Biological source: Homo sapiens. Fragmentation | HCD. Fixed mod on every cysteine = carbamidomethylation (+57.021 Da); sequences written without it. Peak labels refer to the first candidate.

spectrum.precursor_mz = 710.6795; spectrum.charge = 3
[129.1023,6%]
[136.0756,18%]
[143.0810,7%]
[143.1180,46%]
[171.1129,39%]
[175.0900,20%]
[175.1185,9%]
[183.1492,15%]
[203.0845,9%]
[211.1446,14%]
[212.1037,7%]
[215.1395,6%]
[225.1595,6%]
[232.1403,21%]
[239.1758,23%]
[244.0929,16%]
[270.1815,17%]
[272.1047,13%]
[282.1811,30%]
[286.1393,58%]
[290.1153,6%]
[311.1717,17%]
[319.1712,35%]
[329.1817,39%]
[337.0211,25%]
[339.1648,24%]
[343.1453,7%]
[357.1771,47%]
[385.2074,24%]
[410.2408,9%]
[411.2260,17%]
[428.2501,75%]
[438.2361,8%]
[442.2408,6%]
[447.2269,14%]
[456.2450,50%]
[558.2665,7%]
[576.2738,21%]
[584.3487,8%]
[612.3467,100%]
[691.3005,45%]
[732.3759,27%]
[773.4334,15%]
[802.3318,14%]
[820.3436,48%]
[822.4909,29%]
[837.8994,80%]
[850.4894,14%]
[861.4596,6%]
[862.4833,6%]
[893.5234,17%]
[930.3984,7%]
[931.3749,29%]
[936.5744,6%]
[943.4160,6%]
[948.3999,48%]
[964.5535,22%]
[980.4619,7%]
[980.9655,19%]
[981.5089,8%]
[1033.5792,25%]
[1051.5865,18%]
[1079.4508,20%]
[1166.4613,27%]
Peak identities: 175.1185 [y1 +R], 232.1403 [y2 +G], 319.1712 [y3 +S], 447.2269 [y4 +Q], 576.2738 [y5 +E], 691.3005 [y6 +D], 820.3436 [y7 +E], 948.3999 [y8 +Q], 1079.4508 [y9 +M], 1166.4613 [y10 +S], 442.2408 [b4], 612.3467 [b6 +GL], 822.4909 [b8 +PL], 893.5234 [b9 +A], 964.5535 [b10 +A], 1051.5865 [b11 +S], 558.2665 [y5-H2O], 802.3318 [y7-H2O], 930.3984 [y8-H2O], 931.3749 [y8-NH3], 1033.5792 [b11-H2O], 584.3487 [a6], 244.0929 [int ADG], 272.1047 [int ASM-H2O], 282.1811 [int PLA], 286.1393 [int VAD], 290.1153 [int ASM], 357.1771 [int ADGL]
What it could be:
  RVADGLPLAASMQEDEQSGR, 99%
Modified residues: none | Chemical formula: C86H144N28O33S | Theoretical neutral mass: 2129.0171 Da | Matched intensity: 51% | Bonds covered: 14 of 19 | Source protein: Vesicle-trafficking protein SEC22b (SEC22B, O75396) | Neutral mass: 2129.017 Da